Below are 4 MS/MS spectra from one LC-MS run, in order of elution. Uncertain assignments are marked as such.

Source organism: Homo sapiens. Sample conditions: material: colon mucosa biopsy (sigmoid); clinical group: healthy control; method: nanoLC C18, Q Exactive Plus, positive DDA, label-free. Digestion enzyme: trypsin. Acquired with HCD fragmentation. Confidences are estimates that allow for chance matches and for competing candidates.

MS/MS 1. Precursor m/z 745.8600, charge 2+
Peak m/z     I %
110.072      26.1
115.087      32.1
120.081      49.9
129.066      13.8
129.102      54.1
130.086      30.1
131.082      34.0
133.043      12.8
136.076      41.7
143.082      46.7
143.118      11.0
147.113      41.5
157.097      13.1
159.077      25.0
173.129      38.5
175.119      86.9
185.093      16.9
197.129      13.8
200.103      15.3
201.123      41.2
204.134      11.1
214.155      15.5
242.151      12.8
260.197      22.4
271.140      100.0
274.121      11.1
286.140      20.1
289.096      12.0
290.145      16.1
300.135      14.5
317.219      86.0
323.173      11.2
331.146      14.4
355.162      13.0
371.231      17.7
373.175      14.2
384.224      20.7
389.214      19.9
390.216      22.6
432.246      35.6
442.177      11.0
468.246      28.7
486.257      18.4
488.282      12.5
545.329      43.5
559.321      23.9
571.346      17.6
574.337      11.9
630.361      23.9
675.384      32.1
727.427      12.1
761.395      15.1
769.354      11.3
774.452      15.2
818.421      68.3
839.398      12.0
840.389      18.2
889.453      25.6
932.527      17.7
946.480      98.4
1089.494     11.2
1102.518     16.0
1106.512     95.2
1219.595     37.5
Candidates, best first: {"AAQLC[+57.0215]GAGMAAVVDR via the M+1 peak": 0.90}
PTMs: carbamidomethylation on C5
Theoretical neutral mass: 1488.7177 Da
Ions assigned: y1 +R 175.12; y2 +D 290.15; y3 +V 389.21; y4 +V 488.28; y5 +A 559.32; y6 +A 630.36; y7 +M 761.40; y8 +G 818.42; y9 +A 889.45; y10 +G 946.48; y11 +C[+57.0215] 1106.51; y12 +L 1219.60; b2 +AA 143.08; b3 +Q 271.14; b4 +L 384.22; y11-NH3 1089.49; a2 115.09; internal-GA 129.07; internal-AQ 200.10; internal-QL-CO 214.16; internal-QL 242.15; internal-LC[+57.0215] 274.12; internal-C[+57.0215]GA 289.10; internal-LC[+57.0215]G 331.15; C(cam) immonium 133.04

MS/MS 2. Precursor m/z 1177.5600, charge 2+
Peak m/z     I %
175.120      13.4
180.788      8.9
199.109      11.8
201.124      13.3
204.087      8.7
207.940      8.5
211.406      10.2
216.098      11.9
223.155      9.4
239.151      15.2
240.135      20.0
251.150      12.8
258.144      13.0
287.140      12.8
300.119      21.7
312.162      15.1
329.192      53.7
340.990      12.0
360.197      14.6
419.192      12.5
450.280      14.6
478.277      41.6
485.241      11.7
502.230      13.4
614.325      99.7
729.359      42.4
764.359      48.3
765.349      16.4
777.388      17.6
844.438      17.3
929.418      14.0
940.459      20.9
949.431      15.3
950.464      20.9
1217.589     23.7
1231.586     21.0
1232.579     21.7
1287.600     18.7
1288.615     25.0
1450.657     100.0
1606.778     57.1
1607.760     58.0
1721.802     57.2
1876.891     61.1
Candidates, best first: {"QKDFLDGVYAFEYYPSTPGR via the M+1 peak": 0.90}
PTMs: none
Theoretical neutral mass: 2352.1063 Da
Ions assigned: y1 +R 175.12; y3 +PG 329.19; y6 +PST 614.33; y7 +Y 777.39; y8 +Y 940.46; y11 +AFE 1287.60; y12 +Y 1450.66; y14 +GV 1606.78; y15 +D 1721.80; y3-NH3 312.16; b2-H2O 239.15; b2-NH3 240.14; b4-NH3 502.23; b6-H2O 729.36; internal-TP 199.11; y11+i 1288.62

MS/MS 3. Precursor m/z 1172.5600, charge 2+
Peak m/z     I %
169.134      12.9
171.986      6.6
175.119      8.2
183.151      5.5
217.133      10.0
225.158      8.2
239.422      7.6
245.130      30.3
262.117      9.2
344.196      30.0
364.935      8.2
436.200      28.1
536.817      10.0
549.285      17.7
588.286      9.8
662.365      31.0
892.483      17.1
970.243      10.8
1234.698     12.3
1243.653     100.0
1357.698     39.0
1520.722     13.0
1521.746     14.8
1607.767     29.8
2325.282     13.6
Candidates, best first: {"FPVFN[+0.9840]MSYNPAENAVLLC[+57.0215]TR": 0.80, "FPVFNMSYN[+0.9840]PAENAVLLC[+57.0215]TR": 0.10, "FPVFNMSYNPAENAVLLC[+57.0215]TR via the M+1 peak": 0.10}
Ions assigned (best match): y1 +R 175.12; y3 +C[+57.0215]T 436.20; y4 +L 549.29; y5 +L 662.37; y11 1243.65; y12 +N 1357.70; y13 +Y 1520.72; y14 +S 1607.77; b2 +FP 245.13; b3 +V 344.20; b5-H2O 588.29; a2 217.13

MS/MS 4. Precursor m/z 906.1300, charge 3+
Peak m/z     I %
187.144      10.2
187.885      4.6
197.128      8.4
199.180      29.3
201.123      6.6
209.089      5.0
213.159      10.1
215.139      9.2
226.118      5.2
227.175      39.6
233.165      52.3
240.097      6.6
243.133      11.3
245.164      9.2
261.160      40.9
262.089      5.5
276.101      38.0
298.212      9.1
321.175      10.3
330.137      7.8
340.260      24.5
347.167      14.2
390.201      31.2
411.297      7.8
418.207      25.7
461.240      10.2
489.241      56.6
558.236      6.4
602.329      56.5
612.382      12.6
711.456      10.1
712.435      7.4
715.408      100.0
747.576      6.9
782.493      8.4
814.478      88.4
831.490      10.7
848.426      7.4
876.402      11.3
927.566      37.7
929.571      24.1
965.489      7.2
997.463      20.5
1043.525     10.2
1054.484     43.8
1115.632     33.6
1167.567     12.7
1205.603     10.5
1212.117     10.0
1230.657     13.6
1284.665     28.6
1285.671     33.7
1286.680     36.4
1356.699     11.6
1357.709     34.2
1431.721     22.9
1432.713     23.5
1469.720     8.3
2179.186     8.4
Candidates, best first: {"FLEAPVSGNQQLSNDGMLVILAAGDR via the M+1 peak": 0.85, "other": 0.15}
PTMs: none
Theoretical neutral mass: 2714.3698 Da
Ions assigned: y3 +GDR 347.17; y4 +A 418.21; y5 +A 489.24; y6 +L 602.33; y7 +I 715.41; y8 +V 814.48; y9 +L 927.57; y11 +GM 1115.63; y12 +D 1230.66; y14 +SN 1431.72; b2 +FL 261.16; b3 +E 390.20; b4 +A 461.24; b10 1043.53; b12 +QL 1284.67; y3-NH3 330.14; a2 233.17; internal-PV 197.13; internal-IL-CO 199.18; internal-LS 201.12; internal-LV 213.16; internal-LE-CO 215.14; internal-IL 227.18; internal-LE 243.13; internal-ILA 298.21; b12+i 1285.67; b12+2i 1286.68; y14+i 1432.71